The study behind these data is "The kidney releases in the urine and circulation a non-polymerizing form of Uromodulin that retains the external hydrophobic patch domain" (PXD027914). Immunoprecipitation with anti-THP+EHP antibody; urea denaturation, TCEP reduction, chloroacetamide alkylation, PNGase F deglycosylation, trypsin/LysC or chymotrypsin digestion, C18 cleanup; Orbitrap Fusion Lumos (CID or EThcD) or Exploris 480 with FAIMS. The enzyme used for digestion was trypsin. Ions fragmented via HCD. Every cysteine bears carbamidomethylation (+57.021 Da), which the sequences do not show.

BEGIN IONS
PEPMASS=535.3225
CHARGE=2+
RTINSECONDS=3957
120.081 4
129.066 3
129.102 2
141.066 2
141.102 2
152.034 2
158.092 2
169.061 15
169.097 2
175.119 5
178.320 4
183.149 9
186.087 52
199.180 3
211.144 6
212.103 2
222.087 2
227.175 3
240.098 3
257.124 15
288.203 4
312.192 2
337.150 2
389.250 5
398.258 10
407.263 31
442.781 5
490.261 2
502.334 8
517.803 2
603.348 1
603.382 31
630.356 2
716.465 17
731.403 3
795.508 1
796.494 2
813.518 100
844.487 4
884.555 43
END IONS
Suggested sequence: GQAPLTLTLR
Chance of being right: 99%
Modifications: none
Theoretical neutral mass: 1068.6291 Da
Matched intensity: 90%
Bonds covered: 8 of 9
Neutral mass: 1068.630 Da
Order taken from the database: G1-Q2
Ions assigned:
| m/z | ion |
|---|---|
| 175.119 | y1 |
| 288.203 | y2 |
| 389.250 | y3 |
| 502.334 | y4 |
| 603.382 | y5 |
| 716.465 | y6 |
| 813.518 | y7 |
| 407.263 | y7²⁺ |
| 884.555 | y8 |
| 442.781 | y8²⁺ |
| 186.087 | b2 |
| 257.124 | b3 |
| 795.508 | y7-H2O |
| 796.494 | y7-NH3 |
| 398.258 | y7-H2O²⁺ |
| 169.061 | b2-NH3 |
| 240.098 | b3-NH3 |
| 337.150 | b4-NH3 |
| 158.092 | a2 |
| 141.102 | AP-CO internal |
| 169.097 | AP internal |
| 183.149 | PL-CO internal |
| 211.144 | PL internal |
| 312.192 | PLT internal |